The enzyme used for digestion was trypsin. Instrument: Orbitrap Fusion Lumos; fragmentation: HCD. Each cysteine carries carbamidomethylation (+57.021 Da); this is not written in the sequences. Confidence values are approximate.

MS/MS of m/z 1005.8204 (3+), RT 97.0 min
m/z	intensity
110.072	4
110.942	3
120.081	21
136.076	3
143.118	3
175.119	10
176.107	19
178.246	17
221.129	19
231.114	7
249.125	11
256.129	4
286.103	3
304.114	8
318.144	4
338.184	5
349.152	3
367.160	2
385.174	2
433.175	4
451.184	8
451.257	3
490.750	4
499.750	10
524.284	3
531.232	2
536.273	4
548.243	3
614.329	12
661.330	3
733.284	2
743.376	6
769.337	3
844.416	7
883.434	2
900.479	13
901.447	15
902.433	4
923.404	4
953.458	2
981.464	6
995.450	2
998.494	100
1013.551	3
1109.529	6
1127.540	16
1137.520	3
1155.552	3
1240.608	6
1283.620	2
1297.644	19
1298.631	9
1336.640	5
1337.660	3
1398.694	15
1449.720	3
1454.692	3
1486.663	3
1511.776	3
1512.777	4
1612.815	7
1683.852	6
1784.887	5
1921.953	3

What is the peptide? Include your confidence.
FTSDLGDMNIHTATLTGLEPGTEYIYR, probability 99%

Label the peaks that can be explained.
998.494 y8, 120.081 imm. F, 1297.644 y11, 221.129 a2, 1127.540 y9, 901.447 y7, 1398.694 y12, 614.329 y4, 249.125 b2, 499.750 y8(2+), 175.119 y1, 451.184 b4, 304.114 int(TSD), 231.114 b2-H2O, 1612.815 y14, 844.416 y6, 1683.852 y15, 743.376 y5, 981.464 y8-NH3, 1109.529 y9-H2O, 1240.608 y10, 338.184 y2, 1784.887 y16, 490.750 y8-H2O(2+), 1512.777 y13 isotope, 110.072 imm. H, 318.144 b3-H2O, 256.129 int(PGT), 433.175 b4-H2O, 1511.776 y13, 136.076 imm. Y, 286.103 int(TSD-H2O), 1921.953 y17, 1486.663 b14-H2O, 385.174 int(EPGT), 883.434 y7-H2O

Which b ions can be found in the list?
b2 and b4.

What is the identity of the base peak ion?
That peak, m/z 998.494, is y8: the last 8 residues (PGTEYIYR), charge 1+.